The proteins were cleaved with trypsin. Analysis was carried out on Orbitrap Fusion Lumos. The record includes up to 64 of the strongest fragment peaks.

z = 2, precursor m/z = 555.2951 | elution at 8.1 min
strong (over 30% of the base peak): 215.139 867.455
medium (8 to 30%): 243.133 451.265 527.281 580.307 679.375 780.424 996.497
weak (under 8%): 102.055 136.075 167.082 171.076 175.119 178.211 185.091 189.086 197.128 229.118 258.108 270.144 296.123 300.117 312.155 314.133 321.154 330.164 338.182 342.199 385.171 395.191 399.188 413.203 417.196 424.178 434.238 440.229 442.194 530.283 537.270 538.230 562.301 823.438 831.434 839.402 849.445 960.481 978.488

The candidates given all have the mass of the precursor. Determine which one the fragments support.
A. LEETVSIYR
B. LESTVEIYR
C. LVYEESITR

Best fit: B
Number of matched b and y ions: 7 for A, 11 for B and 2 for C.

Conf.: 0.99
Ions assigned:
175.119,y1
338.182,y2
451.265,y3
580.307,y4
679.375,y5
780.424,y6
867.455,y7
996.497,y8
243.133,b2
330.164,b3
530.283,b5
321.154,y2-NH3
562.301,y4-H2O
849.445,y7-H2O
978.488,y8-H2O
312.155,b3-H2O
413.203,b4-H2O
215.139,a2
171.076,int. ST-H2O
189.086,int. ST
229.118,int. VE
342.199,int. VEI
417.196,int. ESTV
102.055,immonium E
136.075,immonium Y